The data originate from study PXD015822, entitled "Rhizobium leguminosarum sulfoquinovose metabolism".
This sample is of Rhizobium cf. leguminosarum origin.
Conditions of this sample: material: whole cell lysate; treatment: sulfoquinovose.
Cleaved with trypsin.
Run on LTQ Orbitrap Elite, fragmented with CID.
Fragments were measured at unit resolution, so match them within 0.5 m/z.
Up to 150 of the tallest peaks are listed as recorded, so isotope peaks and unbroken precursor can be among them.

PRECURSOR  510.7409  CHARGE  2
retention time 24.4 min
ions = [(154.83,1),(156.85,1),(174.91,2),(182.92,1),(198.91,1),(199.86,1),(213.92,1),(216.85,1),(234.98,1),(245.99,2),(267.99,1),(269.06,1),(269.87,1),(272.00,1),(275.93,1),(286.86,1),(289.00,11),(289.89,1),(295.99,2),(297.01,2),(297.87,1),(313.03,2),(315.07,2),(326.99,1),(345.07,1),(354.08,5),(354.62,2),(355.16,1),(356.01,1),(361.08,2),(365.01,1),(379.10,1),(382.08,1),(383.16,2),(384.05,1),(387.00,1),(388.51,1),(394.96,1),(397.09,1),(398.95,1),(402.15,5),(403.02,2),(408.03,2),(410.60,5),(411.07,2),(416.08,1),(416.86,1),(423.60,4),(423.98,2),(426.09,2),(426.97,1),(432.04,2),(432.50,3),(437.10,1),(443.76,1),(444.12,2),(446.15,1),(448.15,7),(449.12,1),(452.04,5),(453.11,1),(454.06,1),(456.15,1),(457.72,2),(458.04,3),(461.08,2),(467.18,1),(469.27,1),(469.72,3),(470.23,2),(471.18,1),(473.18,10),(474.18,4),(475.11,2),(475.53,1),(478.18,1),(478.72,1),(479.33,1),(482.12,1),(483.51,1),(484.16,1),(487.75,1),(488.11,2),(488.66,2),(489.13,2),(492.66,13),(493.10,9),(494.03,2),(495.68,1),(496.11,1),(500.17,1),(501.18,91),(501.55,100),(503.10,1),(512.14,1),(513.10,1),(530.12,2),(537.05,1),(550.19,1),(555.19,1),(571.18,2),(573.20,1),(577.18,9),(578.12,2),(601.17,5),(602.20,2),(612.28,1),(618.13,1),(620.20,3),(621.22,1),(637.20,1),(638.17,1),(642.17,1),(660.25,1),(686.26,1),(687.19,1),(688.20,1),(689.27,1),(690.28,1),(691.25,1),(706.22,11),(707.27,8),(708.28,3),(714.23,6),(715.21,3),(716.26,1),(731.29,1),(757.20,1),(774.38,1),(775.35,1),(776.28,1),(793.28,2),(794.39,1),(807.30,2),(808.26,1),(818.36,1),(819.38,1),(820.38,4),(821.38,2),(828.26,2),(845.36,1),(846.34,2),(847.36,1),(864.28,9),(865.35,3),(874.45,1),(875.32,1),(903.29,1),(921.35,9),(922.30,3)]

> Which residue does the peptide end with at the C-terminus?
Arginine, i.e. R.

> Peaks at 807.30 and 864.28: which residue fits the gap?
It works out to 56.98, which fits glycine (G) (residue mass 57.02).

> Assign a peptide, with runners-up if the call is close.
* VGGTEESWR	0.99

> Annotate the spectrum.
174.91 (y1), 289.00 (y4++), 297.01 (b4-H2O), 361.08 (y2), 444.12 (b5), 448.15 (y3), 449.12 (y3 iso1), 461.08 (y8++), 501.55 (prec-H2O++), 577.18 (y4), 578.12 (y4 iso1), 706.22 (y5), 807.30 (y6), 808.26 (y6 iso1), 864.28 (y7), 865.35 (y7 iso1), 921.35 (y8), 922.30 (y8 iso1)